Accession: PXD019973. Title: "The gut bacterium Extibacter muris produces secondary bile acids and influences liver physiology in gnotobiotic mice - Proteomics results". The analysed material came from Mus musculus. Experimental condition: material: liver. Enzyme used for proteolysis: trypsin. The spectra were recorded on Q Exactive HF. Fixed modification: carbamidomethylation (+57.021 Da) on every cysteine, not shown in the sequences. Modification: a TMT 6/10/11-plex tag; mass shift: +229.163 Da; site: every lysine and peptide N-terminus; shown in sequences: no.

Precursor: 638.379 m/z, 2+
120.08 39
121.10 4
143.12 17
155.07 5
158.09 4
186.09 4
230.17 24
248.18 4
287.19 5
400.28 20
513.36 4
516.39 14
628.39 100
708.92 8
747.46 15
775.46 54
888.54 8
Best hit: GLLDFLQGLA
Est. probability: 99%
Chemical formula: C57[13C]4H99N12[15N]O16; Theoretical neutral mass: 1274.7437 Da; Backbone bonds with an ion: 6 of 9; Taxon: Mus musculus
Peaks accounted for: 120.08 (Imm-F); 158.09 (internal QG-CO); 186.09 (internal QG); 230.17 (tag ion); 287.19 (b1); 400.28 (b2); 513.36 (b3); 628.39 (b4); 747.46 (a5); 775.46 (b5); 888.54 (b6)